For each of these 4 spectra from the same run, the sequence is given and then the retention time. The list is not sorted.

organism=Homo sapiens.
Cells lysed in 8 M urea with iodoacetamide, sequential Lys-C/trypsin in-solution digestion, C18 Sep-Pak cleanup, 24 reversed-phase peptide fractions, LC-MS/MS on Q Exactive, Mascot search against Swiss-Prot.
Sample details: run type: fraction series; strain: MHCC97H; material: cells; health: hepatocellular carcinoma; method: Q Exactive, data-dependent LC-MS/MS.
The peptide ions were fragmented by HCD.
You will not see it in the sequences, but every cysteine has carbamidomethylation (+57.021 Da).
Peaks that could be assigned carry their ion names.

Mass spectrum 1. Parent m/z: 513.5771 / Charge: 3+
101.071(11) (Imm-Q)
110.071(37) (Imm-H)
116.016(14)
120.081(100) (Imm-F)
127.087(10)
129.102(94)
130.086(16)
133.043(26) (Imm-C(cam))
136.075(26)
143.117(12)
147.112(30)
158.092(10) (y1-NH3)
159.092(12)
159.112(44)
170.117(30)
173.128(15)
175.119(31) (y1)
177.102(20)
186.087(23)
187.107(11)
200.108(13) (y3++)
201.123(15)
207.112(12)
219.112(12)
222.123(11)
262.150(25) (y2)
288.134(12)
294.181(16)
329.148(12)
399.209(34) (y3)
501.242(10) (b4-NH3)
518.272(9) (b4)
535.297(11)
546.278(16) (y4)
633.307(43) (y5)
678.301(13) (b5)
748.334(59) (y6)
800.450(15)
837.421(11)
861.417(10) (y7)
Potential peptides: {"KFQNCIDSFHSR": 0.99}
Recorded at 23.0 min

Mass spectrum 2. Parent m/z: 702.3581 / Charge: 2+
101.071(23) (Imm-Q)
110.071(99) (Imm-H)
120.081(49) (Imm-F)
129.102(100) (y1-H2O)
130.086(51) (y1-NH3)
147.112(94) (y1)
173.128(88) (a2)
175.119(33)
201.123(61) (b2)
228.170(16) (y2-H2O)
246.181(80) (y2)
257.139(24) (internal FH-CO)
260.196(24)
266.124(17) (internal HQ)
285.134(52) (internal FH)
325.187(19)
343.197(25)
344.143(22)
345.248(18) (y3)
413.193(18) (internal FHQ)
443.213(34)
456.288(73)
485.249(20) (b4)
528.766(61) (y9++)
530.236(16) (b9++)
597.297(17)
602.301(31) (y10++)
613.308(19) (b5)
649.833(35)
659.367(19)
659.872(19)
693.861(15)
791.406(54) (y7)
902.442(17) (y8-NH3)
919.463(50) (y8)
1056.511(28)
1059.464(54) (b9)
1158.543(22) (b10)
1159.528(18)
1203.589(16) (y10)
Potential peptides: {"TVFHQSCQAVVK": 0.99}
Recorded at 19.6 min

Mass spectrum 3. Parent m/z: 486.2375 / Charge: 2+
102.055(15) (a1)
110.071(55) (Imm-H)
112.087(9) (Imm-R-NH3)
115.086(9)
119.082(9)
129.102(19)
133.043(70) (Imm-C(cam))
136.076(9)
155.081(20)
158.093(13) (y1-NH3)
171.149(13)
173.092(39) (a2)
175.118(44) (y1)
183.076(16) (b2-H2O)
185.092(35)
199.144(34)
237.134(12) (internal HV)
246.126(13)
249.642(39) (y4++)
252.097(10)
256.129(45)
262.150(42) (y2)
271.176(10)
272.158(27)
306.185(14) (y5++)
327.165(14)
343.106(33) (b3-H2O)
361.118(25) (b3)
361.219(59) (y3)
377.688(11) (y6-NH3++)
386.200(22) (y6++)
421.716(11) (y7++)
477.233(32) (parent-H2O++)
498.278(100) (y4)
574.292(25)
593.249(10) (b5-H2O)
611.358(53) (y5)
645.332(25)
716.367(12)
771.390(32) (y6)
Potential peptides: {"EACLHVSR": 0.99}
Recorded at 15.0 min

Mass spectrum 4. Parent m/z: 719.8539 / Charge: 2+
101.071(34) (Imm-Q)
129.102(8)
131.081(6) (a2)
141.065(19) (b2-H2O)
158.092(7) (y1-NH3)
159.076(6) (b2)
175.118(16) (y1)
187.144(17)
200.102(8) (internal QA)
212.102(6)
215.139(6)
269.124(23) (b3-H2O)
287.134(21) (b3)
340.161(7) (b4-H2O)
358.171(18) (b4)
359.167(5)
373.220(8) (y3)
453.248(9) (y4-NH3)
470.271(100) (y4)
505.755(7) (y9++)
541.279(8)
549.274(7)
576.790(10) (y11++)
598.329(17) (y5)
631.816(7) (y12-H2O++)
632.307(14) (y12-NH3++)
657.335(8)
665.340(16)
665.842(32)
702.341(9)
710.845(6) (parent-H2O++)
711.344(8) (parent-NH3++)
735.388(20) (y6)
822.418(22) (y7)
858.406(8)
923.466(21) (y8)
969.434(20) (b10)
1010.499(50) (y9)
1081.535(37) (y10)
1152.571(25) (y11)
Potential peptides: {"GTQAASTSHQPPTR": 0.99}
Recorded at 11.4 min